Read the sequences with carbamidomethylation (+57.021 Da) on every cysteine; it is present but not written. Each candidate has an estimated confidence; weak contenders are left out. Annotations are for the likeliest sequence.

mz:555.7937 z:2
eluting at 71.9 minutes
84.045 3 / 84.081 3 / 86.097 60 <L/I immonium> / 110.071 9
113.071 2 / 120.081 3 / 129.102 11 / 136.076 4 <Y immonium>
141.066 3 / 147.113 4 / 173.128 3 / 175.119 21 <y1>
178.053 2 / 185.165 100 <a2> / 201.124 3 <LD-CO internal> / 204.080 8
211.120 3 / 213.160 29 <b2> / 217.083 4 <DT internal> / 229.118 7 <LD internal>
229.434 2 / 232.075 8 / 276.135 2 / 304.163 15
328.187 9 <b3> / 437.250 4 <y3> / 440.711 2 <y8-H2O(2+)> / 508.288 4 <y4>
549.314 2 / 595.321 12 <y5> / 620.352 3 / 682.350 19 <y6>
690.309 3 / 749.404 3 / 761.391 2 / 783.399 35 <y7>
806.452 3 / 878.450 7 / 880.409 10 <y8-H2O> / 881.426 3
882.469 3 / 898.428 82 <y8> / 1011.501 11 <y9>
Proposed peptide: VLDTSSAYVR (prob. 0.99)
Formula: C48H79N13O17
Matched intensity: 79%
Source protein: Kinesin-like protein unc-104 (unc-104, P23678)
Species: Caenorhabditis elegans

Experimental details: The sample was prepared from Caenorhabditis elegans. Experimental condition: material: whole animals, neuronal proteins labelled by TurboID; genotype: pan-neuronal pkc-1(A160E) gain of function; pan-neuronal TurboID; time: young adult; extract: streptavidin-enriched proteins, total peptides. Protease: trypsin. Instrument and fragmentation method: Q Exactive HF, HCD.